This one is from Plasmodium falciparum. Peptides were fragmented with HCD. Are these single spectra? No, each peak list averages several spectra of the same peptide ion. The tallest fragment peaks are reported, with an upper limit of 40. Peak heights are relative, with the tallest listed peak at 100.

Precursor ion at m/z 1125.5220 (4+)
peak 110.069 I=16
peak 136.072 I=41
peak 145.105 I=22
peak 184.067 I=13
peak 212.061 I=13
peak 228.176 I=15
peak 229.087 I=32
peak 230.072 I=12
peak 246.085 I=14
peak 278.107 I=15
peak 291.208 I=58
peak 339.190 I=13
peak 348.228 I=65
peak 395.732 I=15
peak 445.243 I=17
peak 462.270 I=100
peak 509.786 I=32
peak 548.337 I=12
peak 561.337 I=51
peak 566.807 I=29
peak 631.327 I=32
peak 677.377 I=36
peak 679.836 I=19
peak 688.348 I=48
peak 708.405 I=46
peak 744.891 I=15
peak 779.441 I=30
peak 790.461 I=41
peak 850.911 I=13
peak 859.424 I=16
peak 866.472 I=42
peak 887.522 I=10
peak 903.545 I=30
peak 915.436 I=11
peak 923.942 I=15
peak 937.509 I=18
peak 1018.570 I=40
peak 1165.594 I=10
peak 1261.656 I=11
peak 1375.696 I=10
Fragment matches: 462.270 -> y3, 348.228 -> y2, 291.208 -> y1, 561.337 -> y4, 688.348 -> b9^2, 708.405 -> y5, 866.472 -> y7, 790.461 -> b4, 136.072 -> immonium Y, 1018.570 -> b6, 677.377 -> b3, 631.327 -> b8^2, 509.786 -> b6^2, 229.087 -> int(NN), 903.545 -> b5, 779.441 -> y6, 566.807 -> b7^2, 145.105 -> tag ion, 679.836 -> b9-17^2, 937.509 -> y8, 445.243 -> y3-17, 859.424 -> b12^2, 744.891 -> b10^2, 395.732 -> b4^2, 923.942 -> b13^2, 278.107 -> int(YN), 246.085 -> int(NM), 850.911 -> b12-17^2, 339.190 -> b3^2, 230.072 -> int(DN), 548.337 -> b2, 1261.656 -> b8, 915.436 -> b13-17^2, 1165.594 -> y10, 1375.696 -> b9
Suggested sequence: (+144.10)-MK(+144.10)ELIDNENLNDEYNNNVNMNC(+57.02)SNYNNASAFVNGK(+144.10)
Certainty: high
Mods: an iTRAQ 4-plex tag on the N-terminus, an iTRAQ 4-plex tag on K2, carbamidomethylation on C22 and an iTRAQ 4-plex tag on K35; Matched intensity: 94%; Bonds covered: 20 of 34; Stretches of unproven order: M1-K2, N11-D12, Y14-Y25